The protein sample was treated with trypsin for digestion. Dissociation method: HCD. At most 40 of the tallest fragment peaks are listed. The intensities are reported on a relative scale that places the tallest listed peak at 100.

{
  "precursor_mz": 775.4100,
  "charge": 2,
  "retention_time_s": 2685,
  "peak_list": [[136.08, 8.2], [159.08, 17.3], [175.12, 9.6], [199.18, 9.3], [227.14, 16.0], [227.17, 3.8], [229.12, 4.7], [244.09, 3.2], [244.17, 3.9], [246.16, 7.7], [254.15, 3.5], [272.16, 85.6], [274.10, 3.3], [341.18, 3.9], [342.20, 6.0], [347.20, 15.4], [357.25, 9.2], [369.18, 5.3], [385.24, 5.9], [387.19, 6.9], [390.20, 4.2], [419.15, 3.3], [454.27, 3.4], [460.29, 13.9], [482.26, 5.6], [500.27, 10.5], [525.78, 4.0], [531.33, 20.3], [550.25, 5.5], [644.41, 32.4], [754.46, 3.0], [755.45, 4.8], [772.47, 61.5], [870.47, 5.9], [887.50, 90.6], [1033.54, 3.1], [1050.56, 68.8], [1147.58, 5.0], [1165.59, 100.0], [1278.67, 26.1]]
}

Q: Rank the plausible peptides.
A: TGLIDYN[Deamidated]QLALTAR [0.90]

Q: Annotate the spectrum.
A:
136.08	imm. Y
159.08	b2
175.12	y1
199.18	int(LI-28)
227.17	int(LI)
229.12	int(ID)
244.09	int(N[Deamidated]Q)
244.17	a3
246.16	y2
254.15	b3-18
272.16	b3
342.20	int(LID)
347.20	y3
357.25	a4
385.24	b4
460.29	y4
482.26	b5-18
500.27	b5
525.78	y9(2+)
531.33	y5
644.41	y6
754.46	y7-18
755.45	y7-17
772.47	y7
870.47	y8-17
887.50	y8
1033.54	y9-17
1050.56	y9
1147.58	y10-18
1165.59	y10
1278.67	y11

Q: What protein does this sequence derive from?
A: Serine hydroxymethyltransferase, mitochondrial (SHMT2, P34897), residues 201 to 214.